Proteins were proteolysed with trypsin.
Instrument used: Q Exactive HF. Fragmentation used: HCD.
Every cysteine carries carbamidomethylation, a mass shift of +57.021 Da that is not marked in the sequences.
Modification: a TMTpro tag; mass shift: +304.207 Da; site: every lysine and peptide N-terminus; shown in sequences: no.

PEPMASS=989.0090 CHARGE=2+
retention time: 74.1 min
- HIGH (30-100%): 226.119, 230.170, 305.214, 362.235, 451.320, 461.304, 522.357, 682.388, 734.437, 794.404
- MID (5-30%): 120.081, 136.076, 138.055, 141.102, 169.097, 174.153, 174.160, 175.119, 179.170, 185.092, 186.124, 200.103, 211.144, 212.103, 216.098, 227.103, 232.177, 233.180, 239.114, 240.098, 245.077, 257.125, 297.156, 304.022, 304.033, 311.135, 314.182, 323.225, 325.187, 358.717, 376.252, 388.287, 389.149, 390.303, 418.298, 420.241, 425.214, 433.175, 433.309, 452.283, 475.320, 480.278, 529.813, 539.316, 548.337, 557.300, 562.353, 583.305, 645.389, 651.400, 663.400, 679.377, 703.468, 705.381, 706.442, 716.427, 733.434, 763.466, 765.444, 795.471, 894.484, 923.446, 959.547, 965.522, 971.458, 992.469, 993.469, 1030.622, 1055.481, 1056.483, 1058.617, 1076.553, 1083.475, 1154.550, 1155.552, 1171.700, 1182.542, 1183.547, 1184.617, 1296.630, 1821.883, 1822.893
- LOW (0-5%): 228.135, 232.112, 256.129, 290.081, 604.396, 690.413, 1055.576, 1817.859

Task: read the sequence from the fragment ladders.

A neutral mass of 1976.003 Da follows from the precursor at m/z 989.0090 with charge 2+.

Series: y; read from: C-terminus; start: water plus a proton (19.018):
y1 451.320: +432.302 = K(+304.21)
y2 522.357: +71.037 = A
y3 682.388: +160.031 = C(+57.02)
y4 795.471: +113.083 = L/I
From: last y ion; to: whole peptide (MH+); difference: 1181.54 = an unresolved gap

Reading the b ions from the N-terminus, with a proton (1.007) as the start:
b1 362.235: +361.228 = G with the terminal +304.21
b2 461.304: +99.069 = V
b3 548.337: +87.033 = S
b4 679.377: +131.040 = M
b5 794.404: +115.027 = D
b6 923.446: +129.042 = E
b7 1083.475: +160.029 = C(+57.02)
b8 1182.542: +99.067 = V

Peptide match GVSMDECVLCAK; calc. mass 1976.003 Da. Caveat: nothing in these steps tells L from I.

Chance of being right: 99%
Peaks accounted for: tag ion = 305.214, b1 = 362.235, ECV internal = 389.149, VSMD internal = 433.175, a2 = 433.309, y1 = 451.320, b2 = 461.304, y2 = 522.357, b3 = 548.337, y7-H2O²⁺ = 583.305, b4 = 679.377, y3 = 682.388, b5 = 794.404, y4 = 795.471, b6 = 923.446, a7 = 1055.481, b7 = 1083.475, a8 = 1154.550, a8 M+1 = 1155.552, b8 = 1182.542, b8 M+1 = 1183.547